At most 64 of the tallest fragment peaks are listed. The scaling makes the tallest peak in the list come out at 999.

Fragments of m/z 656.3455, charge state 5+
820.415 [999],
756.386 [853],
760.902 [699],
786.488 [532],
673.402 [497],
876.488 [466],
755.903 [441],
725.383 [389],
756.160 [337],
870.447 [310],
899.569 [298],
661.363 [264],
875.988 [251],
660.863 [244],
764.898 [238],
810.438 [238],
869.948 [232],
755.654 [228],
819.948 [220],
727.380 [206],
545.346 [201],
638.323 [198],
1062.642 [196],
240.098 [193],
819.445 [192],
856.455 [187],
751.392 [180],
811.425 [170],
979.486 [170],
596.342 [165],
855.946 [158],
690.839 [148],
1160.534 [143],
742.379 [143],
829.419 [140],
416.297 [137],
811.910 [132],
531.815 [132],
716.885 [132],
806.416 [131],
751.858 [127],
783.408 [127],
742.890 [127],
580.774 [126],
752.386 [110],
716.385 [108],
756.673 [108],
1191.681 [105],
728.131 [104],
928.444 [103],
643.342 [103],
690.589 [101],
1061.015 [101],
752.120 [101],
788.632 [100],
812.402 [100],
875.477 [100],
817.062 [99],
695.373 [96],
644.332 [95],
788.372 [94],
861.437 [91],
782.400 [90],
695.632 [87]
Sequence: EQLERLYNRTPEQVAEEEYLLQELRK selected as M+1 (strong)
Species: Homo sapiens; Precursor neutral mass: 3276.691 Da (M+1 peak); Stretches of unproven order: E1-Y7, N8-Q13, L24-K26
Annotation: b2-H2O at 240.10, y3 at 416.30, y8++ at 531.82, y4 at 545.35, y9++ at 596.34, b5-H2O at 638.32, b10-H2O++ at 643.34, y10++ at 660.86, y10++ isotope at 661.36, y5 at 673.40, y11-H2O++ at 716.39, y11-H2O++ isotope at 716.89, y11++ at 725.38, b6-NH3 at 752.39, b12-H2O++ at 756.39, y12++ at 760.90, y19+++ at 782.40, y6 at 786.49, y13++ at 810.44, b13-H2O++ at 820.42, b13++ at 829.42, b14-H2O++ at 869.95, b14-NH3++ at 870.45, y7 at 899.57, y8 at 1062.64, y9 at 1191.68

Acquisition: The sample analysed here came from Homo sapiens. Conditions of this sample: strain: U2OS; treatment: hydroxyurea; time: 2 h; extract: His10-SUMO-2 conjugate purification (denaturing). Proteolysis was carried out with trypsin. Fragmentation used: HCD.